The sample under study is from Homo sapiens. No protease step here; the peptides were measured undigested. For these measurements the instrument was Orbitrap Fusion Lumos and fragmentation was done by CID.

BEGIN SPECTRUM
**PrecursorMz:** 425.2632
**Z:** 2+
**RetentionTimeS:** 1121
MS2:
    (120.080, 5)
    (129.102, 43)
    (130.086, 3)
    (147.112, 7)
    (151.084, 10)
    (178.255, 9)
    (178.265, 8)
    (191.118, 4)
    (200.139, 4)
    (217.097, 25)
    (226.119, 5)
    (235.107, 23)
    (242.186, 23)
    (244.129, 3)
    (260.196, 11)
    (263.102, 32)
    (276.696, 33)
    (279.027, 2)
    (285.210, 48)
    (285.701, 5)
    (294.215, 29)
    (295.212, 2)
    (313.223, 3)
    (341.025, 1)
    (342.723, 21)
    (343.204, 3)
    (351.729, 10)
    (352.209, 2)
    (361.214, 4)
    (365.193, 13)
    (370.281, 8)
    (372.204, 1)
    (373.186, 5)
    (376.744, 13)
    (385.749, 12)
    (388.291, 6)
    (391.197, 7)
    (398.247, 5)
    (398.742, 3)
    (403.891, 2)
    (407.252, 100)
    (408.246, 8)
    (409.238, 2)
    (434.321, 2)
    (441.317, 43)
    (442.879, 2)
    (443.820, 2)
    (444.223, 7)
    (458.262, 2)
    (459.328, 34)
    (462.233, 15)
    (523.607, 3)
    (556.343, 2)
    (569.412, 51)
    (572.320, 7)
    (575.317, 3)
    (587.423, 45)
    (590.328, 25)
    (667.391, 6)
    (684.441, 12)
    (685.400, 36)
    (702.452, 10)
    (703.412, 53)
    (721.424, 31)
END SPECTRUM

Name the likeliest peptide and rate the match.
1. FDKAKLK (confidence 90%)

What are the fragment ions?
703.41: b6; 587.42: y5; 129.10: y1-H2O; 441.32: y4-H2O; 685.40: b6-H2O; 459.33: y4; 263.10: b2; 294.22: y5++; 590.33: b5; 242.19: y2-H2O; 235.11: a2; 342.72: y6-H2O++; 462.23: b4; 684.44: y6-H2O; 260.20: y2; 351.73: y6++; 702.45: y6; 370.28: y3-H2O; 444.22: b4-H2O; 391.20: b3; 572.32: b5-H2O; 147.11: y1; 388.29: y3; 285.70: y5-NH3++; 120.08: immonium F; 373.19: b3-H2O; 200.14: internal-KA; 130.09: y1-NH3; 244.13: internal-DK; 343.20: b6-H2O++; 313.22: internal-AKL; 352.21: b6++